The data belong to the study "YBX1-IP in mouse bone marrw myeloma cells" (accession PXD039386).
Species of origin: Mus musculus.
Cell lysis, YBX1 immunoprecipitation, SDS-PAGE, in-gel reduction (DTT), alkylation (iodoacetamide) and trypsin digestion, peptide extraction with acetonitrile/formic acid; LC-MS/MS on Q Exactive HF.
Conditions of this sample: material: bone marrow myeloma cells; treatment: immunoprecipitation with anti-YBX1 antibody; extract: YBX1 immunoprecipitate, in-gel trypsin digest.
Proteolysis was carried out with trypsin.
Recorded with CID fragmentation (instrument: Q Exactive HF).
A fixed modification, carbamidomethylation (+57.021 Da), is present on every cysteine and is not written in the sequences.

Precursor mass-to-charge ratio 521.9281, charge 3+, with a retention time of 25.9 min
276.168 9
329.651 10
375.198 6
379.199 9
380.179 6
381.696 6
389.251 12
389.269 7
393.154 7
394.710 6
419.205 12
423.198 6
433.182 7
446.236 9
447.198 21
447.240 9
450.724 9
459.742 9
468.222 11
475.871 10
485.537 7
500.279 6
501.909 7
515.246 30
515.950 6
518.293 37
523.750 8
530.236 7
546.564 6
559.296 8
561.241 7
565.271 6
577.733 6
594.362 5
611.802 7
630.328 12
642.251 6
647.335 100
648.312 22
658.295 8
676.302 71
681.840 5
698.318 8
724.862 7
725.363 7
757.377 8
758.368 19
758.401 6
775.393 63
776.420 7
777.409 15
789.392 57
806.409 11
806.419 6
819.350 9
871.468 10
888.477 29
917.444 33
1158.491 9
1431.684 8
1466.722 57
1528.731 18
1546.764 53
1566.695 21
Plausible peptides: {"PPDHTQLQEELTR": 0.99}
Formula: C66H106N20O24
Calculated monoisotopic mass: 1562.7689 Da
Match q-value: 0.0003
Source protein: FERM, ARHGEF and pleckstrin domain-containing protein 1 (Farp1, F8VPU2)
Protein positions: 121-133
Species: Mus musculus
Annotated peaks: y2 (276.168); y3 (389.251); y4 (518.293); y5 (647.335); y6 (775.393); y7 (888.477); y9^2 (559.296); y12 (1466.722); b4 (447.198); b6 (676.302); b7 (789.392); b8 (917.444); b9^2 (523.750); y4-H2O (500.279); y6-H2O (757.377); y6-NH3 (758.368); y6-H2O^2 (379.199); y12-H2O^2 (724.862); b5-H2O (530.236); b6-H2O (658.295); b6-H2O^2 (329.651); a4 (419.205); a6 (648.312); y12-H2O^2+i (725.363)